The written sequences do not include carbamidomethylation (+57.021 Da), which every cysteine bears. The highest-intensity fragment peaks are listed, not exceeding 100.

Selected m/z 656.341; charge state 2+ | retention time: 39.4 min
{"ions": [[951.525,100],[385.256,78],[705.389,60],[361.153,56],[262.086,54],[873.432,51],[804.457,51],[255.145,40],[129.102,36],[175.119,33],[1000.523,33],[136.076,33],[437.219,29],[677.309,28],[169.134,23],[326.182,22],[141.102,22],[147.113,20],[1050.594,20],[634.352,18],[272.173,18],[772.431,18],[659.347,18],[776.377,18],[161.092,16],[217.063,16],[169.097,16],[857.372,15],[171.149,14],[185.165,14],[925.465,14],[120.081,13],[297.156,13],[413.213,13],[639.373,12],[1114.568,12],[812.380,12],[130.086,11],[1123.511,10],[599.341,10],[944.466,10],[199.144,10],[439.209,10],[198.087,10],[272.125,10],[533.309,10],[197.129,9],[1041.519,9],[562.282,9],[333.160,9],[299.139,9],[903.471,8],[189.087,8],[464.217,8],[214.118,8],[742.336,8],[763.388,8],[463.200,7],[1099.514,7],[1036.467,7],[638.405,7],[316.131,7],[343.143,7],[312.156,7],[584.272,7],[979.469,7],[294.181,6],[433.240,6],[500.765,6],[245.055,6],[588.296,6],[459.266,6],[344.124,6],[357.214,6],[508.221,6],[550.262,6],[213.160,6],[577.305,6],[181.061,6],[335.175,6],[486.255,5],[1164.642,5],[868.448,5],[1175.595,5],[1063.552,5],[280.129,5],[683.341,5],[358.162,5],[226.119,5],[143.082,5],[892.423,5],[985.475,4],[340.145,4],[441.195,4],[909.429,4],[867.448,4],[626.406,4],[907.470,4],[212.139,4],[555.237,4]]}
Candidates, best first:
  M(ox)NVFVATGSTLR (secure, 99%)
Chemical formula: C56H94N16O18S | Monoisotopic mass: 1310.6653 Da | Intensity explained: 32% | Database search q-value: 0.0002 | Order not fixed by the main ion series: G8-L11
Ion assignments: 120.08 = F immonium | 175.12 = y1 | 198.09 = b2-CH4SO | 262.09 = b2 | 297.16 = b3-CH4SO | 333.16 = a3 | 343.14 = b3-H2O | 344.12 = b3-NH3 | 361.15 = b3 | 508.22 = b4 | 533.31 = y5 | 634.35 = y6 | 705.39 = y7 | 804.46 = y8 | 951.53 = y9 | 1050.59 = y10 | 1164.64 = y11
Likely co-fragmented peptide: YYKEVELPAPVDENTAK (3+, m/z 656.00): 147.11 = y1 | 433.24 = y4 | 562.28 = y5 | 584.27 = b4 | 677.31 = y6 | 683.34 = b5 | 776.38 = y7 | 812.38 = b6 | 873.43 = y8 | 925.47 = b7 | 944.47 = y9 | 1041.52 = y10

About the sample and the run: Experimental condition: organism: Metallosphaera javensis; material: whole cells; treatment: none (host monoculture). Enzyme: trypsin. The peptide ions were fragmented by HCD; the mass spectrometer was Orbitrap Exploris 480.